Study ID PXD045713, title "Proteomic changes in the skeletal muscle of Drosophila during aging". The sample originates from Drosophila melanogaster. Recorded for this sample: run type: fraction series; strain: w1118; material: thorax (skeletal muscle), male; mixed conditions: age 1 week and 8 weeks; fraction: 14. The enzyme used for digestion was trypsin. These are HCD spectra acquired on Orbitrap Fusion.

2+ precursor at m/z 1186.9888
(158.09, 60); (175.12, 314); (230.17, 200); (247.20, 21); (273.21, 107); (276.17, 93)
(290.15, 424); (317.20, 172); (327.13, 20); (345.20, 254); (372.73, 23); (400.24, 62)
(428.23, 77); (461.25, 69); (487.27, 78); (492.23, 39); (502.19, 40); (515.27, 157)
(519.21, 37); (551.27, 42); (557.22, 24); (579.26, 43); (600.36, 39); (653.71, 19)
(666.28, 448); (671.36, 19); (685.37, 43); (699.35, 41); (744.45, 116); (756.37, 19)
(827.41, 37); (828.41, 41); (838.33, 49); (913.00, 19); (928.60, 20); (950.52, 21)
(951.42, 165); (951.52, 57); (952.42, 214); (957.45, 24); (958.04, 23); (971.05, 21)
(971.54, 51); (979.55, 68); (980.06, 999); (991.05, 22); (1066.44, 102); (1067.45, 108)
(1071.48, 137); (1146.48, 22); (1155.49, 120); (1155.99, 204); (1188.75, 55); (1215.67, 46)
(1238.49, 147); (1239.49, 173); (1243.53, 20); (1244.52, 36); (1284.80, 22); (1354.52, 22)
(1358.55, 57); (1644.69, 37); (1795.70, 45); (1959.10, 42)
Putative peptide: (tmt)-DM(ox)SPSGAEDGDDLGDFGGDDR
ID confidence: high
Also possible: none in contention
Formula: C91[13C]4H142N25[15N]O43S
Cleavages seen: 11 of 20
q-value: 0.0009
Source protein: Stretchin-Mlck, isoform R (Strn-Mlck, A1ZA73)
Species: Drosophila melanogaster
Order taken from the database: P4-D9, G10-D11, G14-D15, G17-D19
Peak annotations: 158.09 y1-NH3, 175.12 y1, 230.17 intact tag, 290.15 y2, 317.20 a1, 345.20 b1, 428.23 b2-CH4SO, 492.23 b2, 502.19 y5-NH3, 515.27 b3-CH4SO, 519.21 y5, 551.27 a3, 557.22 int. PSGAED, 579.26 b3, 666.28 y6, 699.35 b5-CH4SO, 756.37 b6-CH4SO, 827.41 b7-CH4SO, 838.33 y8, 951.42 y9, 1066.44 y10, 1067.45 y10 iso1, 1071.48 b9-CH4SO, 1238.49 y12, 1239.49 y12 iso1, 1243.53 b11-CH4SO, 1358.55 b12-CH4SO